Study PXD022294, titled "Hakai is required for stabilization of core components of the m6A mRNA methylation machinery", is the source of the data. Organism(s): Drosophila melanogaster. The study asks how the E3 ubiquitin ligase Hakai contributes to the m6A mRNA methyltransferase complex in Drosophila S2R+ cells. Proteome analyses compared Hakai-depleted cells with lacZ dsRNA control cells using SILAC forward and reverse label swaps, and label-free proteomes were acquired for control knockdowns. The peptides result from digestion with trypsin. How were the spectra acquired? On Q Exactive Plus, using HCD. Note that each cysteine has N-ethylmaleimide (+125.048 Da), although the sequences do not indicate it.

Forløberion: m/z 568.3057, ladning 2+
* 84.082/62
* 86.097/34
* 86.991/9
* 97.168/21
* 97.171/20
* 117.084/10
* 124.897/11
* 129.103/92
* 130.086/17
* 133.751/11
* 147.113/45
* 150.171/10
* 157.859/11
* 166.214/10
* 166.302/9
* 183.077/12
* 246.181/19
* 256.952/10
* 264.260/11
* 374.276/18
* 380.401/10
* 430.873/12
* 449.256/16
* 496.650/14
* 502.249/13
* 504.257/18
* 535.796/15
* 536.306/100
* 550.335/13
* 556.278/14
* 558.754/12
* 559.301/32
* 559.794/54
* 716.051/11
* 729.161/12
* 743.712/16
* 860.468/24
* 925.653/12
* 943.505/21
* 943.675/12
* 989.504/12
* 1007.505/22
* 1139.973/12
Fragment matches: immonium K-NH3 at 84.08; immonium L/I at 86.10; y1-H2O at 129.10; y1-NH3 at 130.09; y1 at 147.11; y2 at 246.18; y3 at 374.28; y8++ at 504.26; parent-CH4SO++ at 536.31; parent-H2O++ at 559.30; parent-NH3++ at 559.79; y7 at 860.47; y8-CH4SO at 943.51; b8 at 989.50; y8 at 1007.51
Putative IDs:
1) KM[Oxidation]ELEDKVK 0.99
Modified residues: oxidation on M2 | Molecular formula: C48H86N12O17S | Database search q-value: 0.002 | Organism: Drosophila melanogaster